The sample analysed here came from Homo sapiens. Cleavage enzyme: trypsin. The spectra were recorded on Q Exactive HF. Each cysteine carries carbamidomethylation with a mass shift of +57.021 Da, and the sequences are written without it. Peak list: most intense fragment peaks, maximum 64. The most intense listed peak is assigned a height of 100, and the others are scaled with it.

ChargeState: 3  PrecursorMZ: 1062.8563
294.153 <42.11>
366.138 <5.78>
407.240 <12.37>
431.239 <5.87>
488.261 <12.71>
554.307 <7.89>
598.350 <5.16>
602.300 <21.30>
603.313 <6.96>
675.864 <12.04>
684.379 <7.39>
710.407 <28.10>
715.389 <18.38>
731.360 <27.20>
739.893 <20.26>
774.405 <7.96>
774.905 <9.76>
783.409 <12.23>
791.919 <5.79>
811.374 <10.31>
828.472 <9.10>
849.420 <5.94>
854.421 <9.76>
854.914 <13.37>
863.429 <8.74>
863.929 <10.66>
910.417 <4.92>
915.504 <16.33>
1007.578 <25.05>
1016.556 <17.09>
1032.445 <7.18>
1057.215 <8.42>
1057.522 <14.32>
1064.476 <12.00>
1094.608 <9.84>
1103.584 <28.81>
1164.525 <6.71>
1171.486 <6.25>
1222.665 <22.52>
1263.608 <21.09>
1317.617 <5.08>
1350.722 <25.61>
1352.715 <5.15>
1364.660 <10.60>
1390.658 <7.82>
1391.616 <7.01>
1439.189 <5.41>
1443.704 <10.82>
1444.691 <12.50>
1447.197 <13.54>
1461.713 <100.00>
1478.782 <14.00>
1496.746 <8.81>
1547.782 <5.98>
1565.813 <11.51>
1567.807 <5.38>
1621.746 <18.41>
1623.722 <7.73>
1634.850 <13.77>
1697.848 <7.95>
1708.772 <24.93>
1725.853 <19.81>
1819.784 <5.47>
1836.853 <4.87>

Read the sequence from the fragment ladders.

The precursor at m/z 1062.8563, charge 3+, has a neutral mass of 3185.547 Da.

Here is the y series, read from the C-terminus and starting from water plus a proton (19.018):
y? 431.239: +412.221 = an unresolved gap
y? 488.261: +57.022 = G
y? 602.300: +114.039 = N
y? 715.389: +113.089 = L/I
y? 828.472: +113.083 = L/I
y? 915.504: +87.032 = S
y? 1016.556: +101.052 = T
y? 1103.584: +87.028 = S
y? 1263.608: +160.024 = C(+57.02)
y? 1364.660: +101.052 = T
y? 1461.713: +97.053 = P
y? 1621.746: +160.033 = C(+57.02)
y? 1708.772: +87.026 = S
What remains between the final y ion and the whole peptide (MH+)? 1477.78 = an unresolved gap

b ladder as read from the N-terminus, with a proton (1.007) as the base:
b? 294.153: +293.146 = a gap (could be H + R, in either order)
b? 407.240: +113.087 = L/I
b? 554.307: +147.067 = F
b? 710.407: +156.100 = R
b? 1007.578: +297.171 = an unresolved gap
b? 1094.608: +87.030 = S
b? 1222.665: +128.057 = Q
b? 1350.722: +128.057 = Q
b? 1478.782: +128.060 = Q
b? 1565.813: +87.031 = S
b? 1725.853: +160.040 = C(+57.02)

Result: [293.146 Da]LFR[297.171 Da]SQQQSCPTCSTSLLNG[412.221 Da], incomplete where a mass is shown. I and L are not distinguished.

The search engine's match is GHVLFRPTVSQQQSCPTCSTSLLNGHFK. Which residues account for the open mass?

GHV weighs 293.149, for the gap of 293.146.
PTV weighs 297.169, for the gap of 297.171.
HFK weighs 412.222, for the gap of 412.221.
Its calculated mass is 3185.550 Da, and the precursor gives 3185.547.

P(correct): 0.99
Peak assignments: 294.153 b3; 407.240 b4; 431.239 y3; 488.261 y4; 554.307 b5; 602.300 y5; 675.864 b12++; 710.407 b6; 715.389 y6; 731.360 y13++; 739.893 b13++; 774.405 b14-H2O++; 774.905 b14-NH3++; 783.409 b14++; 811.374 y14++; 828.472 y7; 854.421 b15-H2O++; 854.914 b15-NH3++; 863.429 b15++; 863.929 b15++ isotope; 910.417 y16-NH3++; 915.504 y8; 1007.578 b9; 1016.556 y9; 1094.608 b10; 1103.584 y10; 1222.665 b11; 1263.608 y11; 1350.722 b12; 1364.660 y12; 1390.658 y24++; 1443.704 y13-H2O; 1444.691 y13-NH3; 1447.197 b26++; 1461.713 y13; 1478.782 b13; 1496.746 y26++; 1565.813 b14; 1621.746 y14; 1697.848 a15; 1708.772 y15; 1725.853 b15; 1819.784 y16-NH3; 1836.853 y16